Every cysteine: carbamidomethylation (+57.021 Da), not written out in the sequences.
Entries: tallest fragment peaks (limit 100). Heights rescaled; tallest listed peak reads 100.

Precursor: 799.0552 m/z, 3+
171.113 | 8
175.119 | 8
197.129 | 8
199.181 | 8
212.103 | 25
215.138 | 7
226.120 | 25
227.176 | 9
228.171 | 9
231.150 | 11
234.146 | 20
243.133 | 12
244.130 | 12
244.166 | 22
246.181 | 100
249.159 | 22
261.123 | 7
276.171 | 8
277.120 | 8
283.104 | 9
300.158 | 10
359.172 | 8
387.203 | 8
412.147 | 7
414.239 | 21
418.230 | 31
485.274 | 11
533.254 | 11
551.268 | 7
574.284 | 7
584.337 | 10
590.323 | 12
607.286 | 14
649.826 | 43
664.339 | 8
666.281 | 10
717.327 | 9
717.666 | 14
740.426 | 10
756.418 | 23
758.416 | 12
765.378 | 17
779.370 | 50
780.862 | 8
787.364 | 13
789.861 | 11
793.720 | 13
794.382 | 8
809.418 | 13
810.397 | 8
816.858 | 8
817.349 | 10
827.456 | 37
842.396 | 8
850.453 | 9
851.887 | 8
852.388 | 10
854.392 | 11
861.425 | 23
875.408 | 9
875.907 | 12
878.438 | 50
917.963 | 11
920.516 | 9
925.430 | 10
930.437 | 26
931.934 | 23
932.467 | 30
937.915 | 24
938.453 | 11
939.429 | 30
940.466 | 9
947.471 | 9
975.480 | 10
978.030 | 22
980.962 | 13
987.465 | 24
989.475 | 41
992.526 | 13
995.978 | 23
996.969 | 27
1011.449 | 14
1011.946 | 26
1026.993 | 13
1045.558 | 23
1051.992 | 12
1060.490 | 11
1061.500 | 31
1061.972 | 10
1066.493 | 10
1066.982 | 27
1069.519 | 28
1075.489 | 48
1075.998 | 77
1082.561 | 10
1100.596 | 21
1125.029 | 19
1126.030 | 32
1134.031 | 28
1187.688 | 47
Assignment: KFELGLEFPNLPYYIDGDVK with a calcium ion in place of two protons (+37.947 Da) (unlocalised) [0.90]
Protein: Glutathione S-transferase class-mu 26 kDa isozyme (P08515) | Position in protein: 45-64 | Taxon: Schistosoma japonicum | Neutral mass: 2394.144 Da
Fragment ions: [(228.171, "y2-H2O"), (246.181, "y2"), (276.171, "b2"), (300.158, "int ELG"), (359.172, "int FPN"), (387.203, "b3-H2O"), (418.230, "y4"), (533.254, "y5"), (607.286, "b10++"), (809.418, "y7"), (854.392, "y14++"), (875.408, "b14++"), (875.907, "b14++ isotope"), (930.437, "y16-H2O++"), (939.429, "y16++"), (980.962, "b16-NH3++"), (987.465, "y17-NH3++"), (989.475, "b16++"), (995.978, "y17++"), (1051.992, "y18-NH3++"), (1060.490, "y18++"), (1066.493, "b18-H2O++"), (1066.982, "b18-NH3++"), (1069.519, "y9"), (1075.489, "b18++"), (1075.998, "b18++ isotope"), (1125.029, "b19++"), (1134.031, "y19++")]

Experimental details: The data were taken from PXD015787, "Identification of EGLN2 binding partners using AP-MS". Sampled organism(s): Homo sapiens. The sample: material: cell lysate GST pull-down; extract: GST affinity purification, tryptic peptides. For digestion, trypsin was used. Acquisition: HCD on Q Exactive.